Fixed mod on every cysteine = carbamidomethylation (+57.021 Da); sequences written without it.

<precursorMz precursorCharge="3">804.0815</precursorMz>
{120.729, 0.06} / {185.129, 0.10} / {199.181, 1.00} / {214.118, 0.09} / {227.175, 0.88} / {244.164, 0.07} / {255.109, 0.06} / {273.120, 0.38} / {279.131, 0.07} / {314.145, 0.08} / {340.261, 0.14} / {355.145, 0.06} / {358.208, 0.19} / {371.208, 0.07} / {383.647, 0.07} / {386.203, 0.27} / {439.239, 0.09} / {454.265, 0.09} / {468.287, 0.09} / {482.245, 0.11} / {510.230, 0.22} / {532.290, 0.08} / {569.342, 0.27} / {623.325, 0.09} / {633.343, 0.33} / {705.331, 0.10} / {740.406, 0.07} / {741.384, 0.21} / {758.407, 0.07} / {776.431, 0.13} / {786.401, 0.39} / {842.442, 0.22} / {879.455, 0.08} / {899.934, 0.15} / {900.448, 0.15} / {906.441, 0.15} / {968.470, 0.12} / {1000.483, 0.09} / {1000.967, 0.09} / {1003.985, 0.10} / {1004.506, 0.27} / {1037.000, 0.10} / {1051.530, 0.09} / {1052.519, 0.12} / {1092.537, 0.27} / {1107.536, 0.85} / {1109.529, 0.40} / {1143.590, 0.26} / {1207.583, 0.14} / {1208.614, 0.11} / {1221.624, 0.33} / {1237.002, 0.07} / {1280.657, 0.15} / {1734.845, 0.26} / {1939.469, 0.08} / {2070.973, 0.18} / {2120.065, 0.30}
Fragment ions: y4 (532.290), y5 +T (633.343), y8 +TGD (906.441), y11 +STI (1207.583), y16++ (899.934), y18++ +SN (1000.483), y19 +A (2070.973), y20++ +L (1092.537), b2 +LL (227.175), b3 +L (340.261), y5-CH4SO (569.342), y8-CH4SO (842.442), y12-CH4SO (1280.657), y18-CH4SO++ (968.470), y20-CH4SO (2120.065), a2 (199.181), int(ASN-H2O) (255.109), int(ASN) (273.120), int(LASN) (386.203)
First choice: LLLASNPDLEHSTITGDTPLM(ox)R
ID confidence: probable
Molecular formula: C103H172N28O36S
Calculated mass: 2409.2210 Da
Matched intensity: 47%
Bond coverage: 8 of 21
Organism: Trichoplusia ni
Neutral mass: 2409.223 Da
Order not fixed by the main ion series: S5-N6, P7-H11, S12-I14, T15-D17, P19-R22

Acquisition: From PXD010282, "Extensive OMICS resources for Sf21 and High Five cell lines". Organisms in this study: Spodoptera frugiperda and Trichoplusia ni. Sample conditions: strain: High Five; material: cells; extract: tryptic peptides, high pH reversed-phase prefractionated; method: MaxQuant Andromeda peak list, HCD FTMS. The peptides result from digestion with trypsin. The peak lists were processed by MaxQuant, which moves fragments of known charge to their 1+ m/z.